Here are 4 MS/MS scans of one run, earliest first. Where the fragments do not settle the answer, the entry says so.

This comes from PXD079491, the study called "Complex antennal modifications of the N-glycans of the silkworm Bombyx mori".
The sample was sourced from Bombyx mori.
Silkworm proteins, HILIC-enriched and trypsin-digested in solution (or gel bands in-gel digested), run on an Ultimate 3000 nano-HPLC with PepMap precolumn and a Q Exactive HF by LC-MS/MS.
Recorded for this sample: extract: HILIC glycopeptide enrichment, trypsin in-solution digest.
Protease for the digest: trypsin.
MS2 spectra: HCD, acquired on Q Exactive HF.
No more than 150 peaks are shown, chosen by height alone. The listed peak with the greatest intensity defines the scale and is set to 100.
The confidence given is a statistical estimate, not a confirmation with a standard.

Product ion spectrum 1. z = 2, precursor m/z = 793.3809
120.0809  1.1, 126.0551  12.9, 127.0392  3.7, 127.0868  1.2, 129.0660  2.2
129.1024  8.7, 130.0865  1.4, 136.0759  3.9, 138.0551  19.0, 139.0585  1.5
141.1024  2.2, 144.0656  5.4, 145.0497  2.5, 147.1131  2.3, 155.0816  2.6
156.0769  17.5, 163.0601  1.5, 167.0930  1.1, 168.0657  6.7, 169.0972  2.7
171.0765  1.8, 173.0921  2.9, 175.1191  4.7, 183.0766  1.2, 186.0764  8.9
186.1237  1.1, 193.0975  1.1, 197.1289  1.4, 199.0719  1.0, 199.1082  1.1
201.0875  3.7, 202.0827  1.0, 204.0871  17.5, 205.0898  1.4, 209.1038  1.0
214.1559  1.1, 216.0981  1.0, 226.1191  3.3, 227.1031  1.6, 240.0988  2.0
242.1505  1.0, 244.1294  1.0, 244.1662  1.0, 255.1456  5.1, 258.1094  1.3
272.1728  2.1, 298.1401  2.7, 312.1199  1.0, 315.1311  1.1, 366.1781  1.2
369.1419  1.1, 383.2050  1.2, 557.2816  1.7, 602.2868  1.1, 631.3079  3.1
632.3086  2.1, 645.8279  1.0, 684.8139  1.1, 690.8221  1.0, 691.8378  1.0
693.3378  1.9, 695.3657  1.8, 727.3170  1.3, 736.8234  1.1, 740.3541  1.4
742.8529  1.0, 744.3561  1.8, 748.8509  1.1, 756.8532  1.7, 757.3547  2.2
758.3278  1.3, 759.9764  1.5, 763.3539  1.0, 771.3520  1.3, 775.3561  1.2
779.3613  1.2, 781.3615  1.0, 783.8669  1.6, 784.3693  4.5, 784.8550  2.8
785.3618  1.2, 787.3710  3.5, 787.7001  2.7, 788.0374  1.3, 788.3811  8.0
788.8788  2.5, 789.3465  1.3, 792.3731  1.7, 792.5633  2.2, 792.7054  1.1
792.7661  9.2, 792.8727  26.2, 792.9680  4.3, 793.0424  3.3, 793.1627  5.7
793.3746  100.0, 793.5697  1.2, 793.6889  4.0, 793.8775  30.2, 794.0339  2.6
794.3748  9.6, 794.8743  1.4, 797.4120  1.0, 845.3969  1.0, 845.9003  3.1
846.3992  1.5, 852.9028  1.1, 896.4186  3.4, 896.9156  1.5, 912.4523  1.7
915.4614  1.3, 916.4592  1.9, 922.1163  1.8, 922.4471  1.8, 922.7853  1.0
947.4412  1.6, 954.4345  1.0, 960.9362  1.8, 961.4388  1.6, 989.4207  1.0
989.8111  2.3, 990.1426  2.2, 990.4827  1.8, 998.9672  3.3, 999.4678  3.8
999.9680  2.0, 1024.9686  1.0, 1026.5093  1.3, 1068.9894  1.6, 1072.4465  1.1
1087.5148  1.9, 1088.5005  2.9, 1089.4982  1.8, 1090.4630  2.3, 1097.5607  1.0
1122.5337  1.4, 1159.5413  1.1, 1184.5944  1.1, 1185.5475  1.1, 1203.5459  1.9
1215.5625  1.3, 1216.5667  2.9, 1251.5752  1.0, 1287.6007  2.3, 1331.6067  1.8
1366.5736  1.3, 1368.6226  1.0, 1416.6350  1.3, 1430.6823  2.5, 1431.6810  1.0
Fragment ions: [(156.08, "y1+"), (173.09, "a2+"), (183.08, "b2-H2O+"), (201.09, "b2+"), (255.15, "y2+"), (315.13, "b3+"), (366.18, "y3-NH3+"), (383.21, "y3+"), (602.29, "b12++"), (693.34, "y13++"), (748.85, "y14-H2O++"), (784.37, "prec-H2O++"), (789.35, "b8+"), (793.37, "prec++"), (793.88, "prec++ 13C"), (794.37, "prec++ 13C2"), (794.87, "prec++ 13C3"), (797.41, "y7+"), (912.45, "y8+"), (989.42, "b10+"), (1072.45, "b11-H2O+"), (1090.46, "b11+"), (1097.56, "y10+"), (1184.59, "y11+"), (1185.55, "b12-H2O+"), (1203.55, "b12+"), (1331.61, "b13+"), (1430.68, "b14+"), (1431.68, "b14+ 13C")]
Best candidate: AENSSGKDEATIQVH (0.99)
Modified residues: none
Molecular formula: C64H104N20O27
Precursor error: +5.8 ppm
Organism: Bombyx mori
Cleavage: one end was not made by the enzyme
Order taken from the database: A1-E2, G6-K7, E9-A10

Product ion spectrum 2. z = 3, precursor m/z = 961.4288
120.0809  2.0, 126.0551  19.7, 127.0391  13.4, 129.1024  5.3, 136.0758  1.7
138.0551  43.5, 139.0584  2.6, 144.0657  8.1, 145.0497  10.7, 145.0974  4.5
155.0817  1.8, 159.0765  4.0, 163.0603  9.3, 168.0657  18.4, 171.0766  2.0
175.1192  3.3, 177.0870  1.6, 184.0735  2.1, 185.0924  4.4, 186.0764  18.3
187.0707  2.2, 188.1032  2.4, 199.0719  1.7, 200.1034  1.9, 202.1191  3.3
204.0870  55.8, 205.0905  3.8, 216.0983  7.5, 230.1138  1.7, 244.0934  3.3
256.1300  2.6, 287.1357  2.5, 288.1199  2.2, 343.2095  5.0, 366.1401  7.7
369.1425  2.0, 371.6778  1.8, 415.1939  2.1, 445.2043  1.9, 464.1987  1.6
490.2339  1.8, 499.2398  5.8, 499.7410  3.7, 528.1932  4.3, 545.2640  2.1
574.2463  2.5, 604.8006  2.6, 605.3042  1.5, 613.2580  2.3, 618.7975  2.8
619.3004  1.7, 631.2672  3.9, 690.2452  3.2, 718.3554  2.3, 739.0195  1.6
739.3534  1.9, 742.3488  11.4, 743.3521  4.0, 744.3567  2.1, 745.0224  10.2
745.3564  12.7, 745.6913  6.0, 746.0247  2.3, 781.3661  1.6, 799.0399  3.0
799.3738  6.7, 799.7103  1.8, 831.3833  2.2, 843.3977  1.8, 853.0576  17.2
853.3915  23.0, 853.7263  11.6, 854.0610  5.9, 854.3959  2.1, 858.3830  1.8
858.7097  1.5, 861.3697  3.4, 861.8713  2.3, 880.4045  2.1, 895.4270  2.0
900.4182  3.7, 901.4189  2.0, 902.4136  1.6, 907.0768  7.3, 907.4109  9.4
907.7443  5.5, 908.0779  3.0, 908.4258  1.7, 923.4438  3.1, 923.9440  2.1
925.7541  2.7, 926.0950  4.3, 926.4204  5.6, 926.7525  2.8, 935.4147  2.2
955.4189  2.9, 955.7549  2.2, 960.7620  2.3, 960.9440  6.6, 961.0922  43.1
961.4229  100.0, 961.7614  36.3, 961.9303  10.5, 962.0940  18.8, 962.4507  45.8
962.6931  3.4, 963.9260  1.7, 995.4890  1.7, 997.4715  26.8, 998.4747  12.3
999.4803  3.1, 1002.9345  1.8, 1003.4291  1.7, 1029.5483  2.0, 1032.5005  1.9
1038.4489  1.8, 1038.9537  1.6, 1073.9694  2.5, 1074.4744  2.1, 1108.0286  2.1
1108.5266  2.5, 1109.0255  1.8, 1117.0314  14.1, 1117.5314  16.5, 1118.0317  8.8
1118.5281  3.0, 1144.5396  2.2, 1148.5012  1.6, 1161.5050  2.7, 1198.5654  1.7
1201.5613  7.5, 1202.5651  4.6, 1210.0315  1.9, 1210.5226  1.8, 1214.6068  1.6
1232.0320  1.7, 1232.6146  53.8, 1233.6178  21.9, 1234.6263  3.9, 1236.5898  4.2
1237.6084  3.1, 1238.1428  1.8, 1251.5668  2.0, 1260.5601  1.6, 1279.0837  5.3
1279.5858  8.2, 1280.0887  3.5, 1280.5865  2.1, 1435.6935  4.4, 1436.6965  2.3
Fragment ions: none
Best candidate: unknown

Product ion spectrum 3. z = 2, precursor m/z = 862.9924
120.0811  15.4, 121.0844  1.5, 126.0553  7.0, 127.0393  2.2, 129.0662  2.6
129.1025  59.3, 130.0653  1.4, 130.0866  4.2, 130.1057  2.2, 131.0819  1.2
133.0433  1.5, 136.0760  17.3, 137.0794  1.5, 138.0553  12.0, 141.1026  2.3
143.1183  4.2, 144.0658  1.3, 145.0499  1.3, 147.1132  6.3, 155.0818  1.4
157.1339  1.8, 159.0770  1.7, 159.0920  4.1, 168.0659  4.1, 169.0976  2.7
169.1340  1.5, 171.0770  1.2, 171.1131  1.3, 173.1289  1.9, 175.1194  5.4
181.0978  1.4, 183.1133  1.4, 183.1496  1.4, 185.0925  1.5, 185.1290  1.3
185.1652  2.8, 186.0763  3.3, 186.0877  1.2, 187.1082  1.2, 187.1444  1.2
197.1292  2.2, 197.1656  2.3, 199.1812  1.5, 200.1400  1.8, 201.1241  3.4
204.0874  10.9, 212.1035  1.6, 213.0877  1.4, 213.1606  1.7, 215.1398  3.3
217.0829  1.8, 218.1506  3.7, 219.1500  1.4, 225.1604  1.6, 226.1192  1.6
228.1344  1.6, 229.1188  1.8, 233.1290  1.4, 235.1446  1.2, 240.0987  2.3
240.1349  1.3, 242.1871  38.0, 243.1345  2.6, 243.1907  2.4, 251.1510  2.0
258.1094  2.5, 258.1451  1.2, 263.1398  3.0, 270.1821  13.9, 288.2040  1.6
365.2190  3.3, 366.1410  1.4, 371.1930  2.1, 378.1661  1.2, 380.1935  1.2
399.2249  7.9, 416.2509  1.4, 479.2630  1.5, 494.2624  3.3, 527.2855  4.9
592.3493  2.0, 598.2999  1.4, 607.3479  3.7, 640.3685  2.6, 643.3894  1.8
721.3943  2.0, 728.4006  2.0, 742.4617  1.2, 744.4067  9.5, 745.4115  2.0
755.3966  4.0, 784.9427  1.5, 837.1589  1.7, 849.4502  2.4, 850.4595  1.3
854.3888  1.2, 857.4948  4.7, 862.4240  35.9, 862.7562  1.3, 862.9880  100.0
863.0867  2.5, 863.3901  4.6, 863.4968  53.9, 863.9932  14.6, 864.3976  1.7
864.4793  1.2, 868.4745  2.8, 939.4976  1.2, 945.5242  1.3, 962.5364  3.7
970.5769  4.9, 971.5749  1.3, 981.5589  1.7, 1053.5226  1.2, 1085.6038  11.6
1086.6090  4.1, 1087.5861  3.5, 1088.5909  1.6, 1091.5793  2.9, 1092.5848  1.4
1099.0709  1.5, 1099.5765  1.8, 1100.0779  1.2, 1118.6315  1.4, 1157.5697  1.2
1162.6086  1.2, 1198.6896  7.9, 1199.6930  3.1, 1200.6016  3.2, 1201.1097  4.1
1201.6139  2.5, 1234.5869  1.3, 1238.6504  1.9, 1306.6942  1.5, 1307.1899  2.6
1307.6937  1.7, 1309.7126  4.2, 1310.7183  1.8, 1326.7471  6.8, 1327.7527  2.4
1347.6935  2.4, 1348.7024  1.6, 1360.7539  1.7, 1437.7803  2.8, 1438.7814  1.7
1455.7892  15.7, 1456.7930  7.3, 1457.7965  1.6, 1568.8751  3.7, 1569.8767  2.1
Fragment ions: [(120.08, "F immonium"), (121.08, "F immonium 13C"), (129.10, "a1+"), (130.09, "y1-NH3+"), (130.11, "a1+ 13C"), (147.11, "y1+"), (200.14, "y2-H2O+"), (201.12, "y2-NH3+"), (215.14, "internal LE-CO"), (218.15, "y2+"), (229.12, "internal ID"), (240.10, "internal EQ-H2O"), (242.19, "a2+"), (243.13, "internal LE"), (243.19, "a2+ 13C"), (251.15, "internal LH"), (258.11, "internal EQ"), (270.18, "b2+"), (365.22, "y3+"), (371.19, "internal LEQ"), (380.19, "internal HLE"), (399.22, "b3+"), (479.26, "internal DLLH"), (494.26, "y4+"), (527.29, "b4+"), (607.35, "y5+"), (640.37, "b5+"), (728.40, "y12++"), (744.41, "y6+"), (745.41, "y6+ 13C"), (755.40, "b6+"), (784.94, "y13++"), (857.49, "y7+"), (862.99, "prec++"), (863.50, "prec++ 13C"), (863.99, "prec++ 13C2"), (868.47, "b7+"), (970.58, "y8+"), (971.57, "y8+ 13C"), (981.56, "b8+"), (1085.60, "y9+"), (1086.61, "y9+ 13C"), (1118.63, "b9+"), (1198.69, "y10+"), (1199.69, "y10+ 13C"), (1309.71, "y11-NH3+"), (1310.72, "y11-NH3+ 13C"), (1326.75, "y11+"), (1327.75, "y11+ 13C"), (1360.75, "b11+"), (1437.78, "y12-H2O+"), (1438.78, "y12-H2O+ 13C"), (1455.79, "y12+"), (1456.79, "y12+ 13C"), (1457.80, "y12+ 13C2"), (1568.88, "y13+"), (1569.88, "y13+ 13C")]
Best candidate: [+57.0215]-VLEQIDLLHLEFAK (0.85) / another sequence or form (0.15)
Modified residues: carbamidomethylation on the N-terminus
Molecular formula: C80H129N19O23
Precursor error: +11.2 ppm
Order taken from the database: none

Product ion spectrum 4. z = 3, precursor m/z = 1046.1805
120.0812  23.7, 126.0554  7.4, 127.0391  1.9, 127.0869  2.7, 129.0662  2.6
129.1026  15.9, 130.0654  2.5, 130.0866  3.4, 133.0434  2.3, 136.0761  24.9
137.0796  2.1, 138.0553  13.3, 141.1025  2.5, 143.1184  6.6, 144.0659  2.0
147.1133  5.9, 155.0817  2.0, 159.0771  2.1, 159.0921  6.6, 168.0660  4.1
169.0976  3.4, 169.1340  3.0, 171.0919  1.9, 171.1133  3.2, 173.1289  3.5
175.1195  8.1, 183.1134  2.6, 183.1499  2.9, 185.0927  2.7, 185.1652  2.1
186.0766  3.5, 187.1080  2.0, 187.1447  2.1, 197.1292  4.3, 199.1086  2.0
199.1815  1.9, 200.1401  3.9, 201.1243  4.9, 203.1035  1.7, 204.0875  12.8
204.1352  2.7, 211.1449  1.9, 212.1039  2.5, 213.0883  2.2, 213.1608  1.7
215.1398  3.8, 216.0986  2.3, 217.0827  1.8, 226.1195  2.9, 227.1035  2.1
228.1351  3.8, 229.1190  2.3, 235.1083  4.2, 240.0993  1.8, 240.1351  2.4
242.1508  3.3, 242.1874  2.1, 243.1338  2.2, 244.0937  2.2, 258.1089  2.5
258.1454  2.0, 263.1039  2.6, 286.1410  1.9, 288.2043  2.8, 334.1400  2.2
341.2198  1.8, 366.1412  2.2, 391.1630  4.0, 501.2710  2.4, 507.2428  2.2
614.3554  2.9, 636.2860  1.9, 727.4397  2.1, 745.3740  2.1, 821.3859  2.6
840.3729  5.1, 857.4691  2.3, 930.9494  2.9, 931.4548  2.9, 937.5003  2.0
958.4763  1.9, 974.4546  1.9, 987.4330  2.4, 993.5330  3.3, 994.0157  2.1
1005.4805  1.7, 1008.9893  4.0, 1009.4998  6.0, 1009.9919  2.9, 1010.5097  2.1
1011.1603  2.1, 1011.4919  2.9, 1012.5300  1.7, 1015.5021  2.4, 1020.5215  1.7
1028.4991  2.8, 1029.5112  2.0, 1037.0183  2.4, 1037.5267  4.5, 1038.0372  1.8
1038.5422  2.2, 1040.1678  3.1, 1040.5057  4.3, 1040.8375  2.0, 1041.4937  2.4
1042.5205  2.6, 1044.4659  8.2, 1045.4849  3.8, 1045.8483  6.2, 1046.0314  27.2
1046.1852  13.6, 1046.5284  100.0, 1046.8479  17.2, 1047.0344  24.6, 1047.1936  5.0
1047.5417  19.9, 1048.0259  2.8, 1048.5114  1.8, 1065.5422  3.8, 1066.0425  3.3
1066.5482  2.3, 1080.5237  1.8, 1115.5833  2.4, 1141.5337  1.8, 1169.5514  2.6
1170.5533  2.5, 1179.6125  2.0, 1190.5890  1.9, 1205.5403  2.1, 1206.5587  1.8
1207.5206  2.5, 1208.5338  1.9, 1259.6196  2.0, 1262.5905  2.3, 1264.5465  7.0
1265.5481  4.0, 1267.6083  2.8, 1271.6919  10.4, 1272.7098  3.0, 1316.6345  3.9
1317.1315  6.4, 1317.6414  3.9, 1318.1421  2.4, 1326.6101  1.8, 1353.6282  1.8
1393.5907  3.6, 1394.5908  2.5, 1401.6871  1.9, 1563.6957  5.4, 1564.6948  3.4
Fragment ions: [(120.08, "F immonium"), (133.04, "C(cam) immonium"), (159.09, "W immonium"), (175.12, "y1+"), (235.11, "a2+"), (263.10, "b2+"), (334.14, "b3+"), (391.16, "b4+"), (857.47, "y7+"), (930.95, "y16++"), (931.45, "y16++ 13C"), (958.48, "y26+++"), (1008.99, "y18++"), (1009.50, "y18++ 13C"), (1040.17, "prec-NH3+++"), (1040.51, "prec-NH3+++ 13C"), (1040.84, "prec-NH3+++ 13C2"), (1065.54, "y19++"), (1066.04, "y19++ 13C"), (1066.55, "y19++ 13C2"), (1316.63, "y23++"), (1317.13, "y23++ 13C"), (1317.64, "y23++ 13C2"), (1318.14, "y23++ 13C3"), (1401.69, "y25++")]
Best candidate: DFAGIDC[+57.0215]QVIGVSTDSEFSHLAWINTPR via the M+1 peak (0.85) / another sequence or form (0.15)
Modified residues: carbamidomethylation on C7
Molecular formula: C138H207N37O45S
Organism: Bombyx mori
Order taken from the database: D1-F2, D6-V9, G11-V12, S13-L21, A22-P27